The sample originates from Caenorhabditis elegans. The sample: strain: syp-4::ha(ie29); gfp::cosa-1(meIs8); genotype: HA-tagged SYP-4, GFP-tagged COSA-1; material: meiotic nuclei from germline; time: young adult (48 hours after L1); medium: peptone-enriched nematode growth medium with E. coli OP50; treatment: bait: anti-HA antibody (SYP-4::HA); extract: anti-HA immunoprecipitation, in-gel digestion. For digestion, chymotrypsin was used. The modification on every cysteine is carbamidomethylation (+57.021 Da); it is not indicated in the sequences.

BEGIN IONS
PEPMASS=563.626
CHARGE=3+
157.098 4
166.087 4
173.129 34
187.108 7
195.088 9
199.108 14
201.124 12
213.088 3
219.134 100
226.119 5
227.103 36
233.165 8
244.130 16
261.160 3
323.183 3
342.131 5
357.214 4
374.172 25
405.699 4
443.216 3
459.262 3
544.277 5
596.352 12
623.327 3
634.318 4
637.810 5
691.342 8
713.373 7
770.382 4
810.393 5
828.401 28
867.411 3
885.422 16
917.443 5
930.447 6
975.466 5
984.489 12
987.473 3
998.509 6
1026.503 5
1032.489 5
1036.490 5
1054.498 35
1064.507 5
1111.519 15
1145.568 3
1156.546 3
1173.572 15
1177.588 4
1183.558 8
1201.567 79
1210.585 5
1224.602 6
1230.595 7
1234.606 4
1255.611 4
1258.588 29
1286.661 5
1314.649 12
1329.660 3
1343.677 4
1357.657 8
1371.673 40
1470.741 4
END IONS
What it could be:
1. HGKKDFDPEFIGVSL | 99%
Molecular formula: C78H117N19O23 | Bond coverage: 9 of 14 | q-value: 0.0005 | Order not fixed by the main ion series: H1-G2, K4-F6, P8-E9, S14-L15
Peak labels: 157.098 -> GV internal; 187.108 -> VS internal; 195.088 -> b2; 199.108 -> PE-CO internal; 201.124 -> y2-H2O; 213.088 -> DP internal; 219.134 -> y2; 227.103 -> PE internal; 233.165 -> FI-CO internal; 244.130 -> KD internal; 261.160 -> FI internal; 323.183 -> b3; 342.131 -> DPE internal; 357.214 -> y4-H2O; 374.172 -> PEF internal; 405.699 -> b7-H2O²⁺; 544.277 -> PEFIG internal; 713.373 -> b6; 770.382 -> b14-H2O²⁺; 810.393 -> b7-H2O; 828.401 -> b7; 1026.503 -> a9; 1036.490 -> b9-H2O; 1054.498 -> b9; 1173.572 -> a10; 1183.558 -> b10-H2O; 1201.567 -> b10; 1286.661 -> a11; 1314.649 -> b11; 1343.677 -> a12; 1371.673 -> b12; 1470.741 -> b13